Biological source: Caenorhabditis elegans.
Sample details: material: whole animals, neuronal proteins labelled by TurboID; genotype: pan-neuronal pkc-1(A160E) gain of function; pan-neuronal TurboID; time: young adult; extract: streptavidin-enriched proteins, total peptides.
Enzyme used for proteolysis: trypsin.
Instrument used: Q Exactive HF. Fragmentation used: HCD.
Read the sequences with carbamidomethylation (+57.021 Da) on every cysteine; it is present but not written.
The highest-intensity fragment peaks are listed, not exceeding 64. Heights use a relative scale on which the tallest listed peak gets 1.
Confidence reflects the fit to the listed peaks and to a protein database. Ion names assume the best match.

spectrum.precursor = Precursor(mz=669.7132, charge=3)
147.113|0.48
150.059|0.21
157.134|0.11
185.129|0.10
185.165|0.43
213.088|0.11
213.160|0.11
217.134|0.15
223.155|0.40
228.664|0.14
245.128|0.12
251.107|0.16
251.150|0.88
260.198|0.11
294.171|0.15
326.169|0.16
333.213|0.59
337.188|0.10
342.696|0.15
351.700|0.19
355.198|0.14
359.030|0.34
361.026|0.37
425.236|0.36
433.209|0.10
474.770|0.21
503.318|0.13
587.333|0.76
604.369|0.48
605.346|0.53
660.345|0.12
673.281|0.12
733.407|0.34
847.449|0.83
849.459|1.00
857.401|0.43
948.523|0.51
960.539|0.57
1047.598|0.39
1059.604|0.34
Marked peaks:
m/z 147.113: y1
m/z 333.213: y3
m/z 503.318: y5
m/z 604.369: y6
m/z 733.407: y7
m/z 847.449: y8
m/z 960.539: y9
m/z 1059.604: y10
m/z 251.150: b2
m/z 605.346: b6
m/z 351.700: b7++
m/z 849.459: b8
m/z 425.236: b8++
m/z 948.523: b9
m/z 474.770: b9++
m/z 1047.598: b10
m/z 587.333: b6-H2O
m/z 294.171: b6-H2O++
m/z 342.696: b7-H2O++
m/z 223.155: a2
m/z 185.165: int VL-CO
m/z 213.160: int VL
m/z 217.134: int PF-CO
m/z 245.128: int PF
m/z 355.198: int PGIS
Suggested sequence: HLPGISPFVVLNETGISVK - 99%
Calculated mass: 2006.1201 Da | Intensity explained: 79% | Species: Caenorhabditis elegans | Order not fixed by the main ion series: H1-L2, P3-S6, G15-I16, S17-V18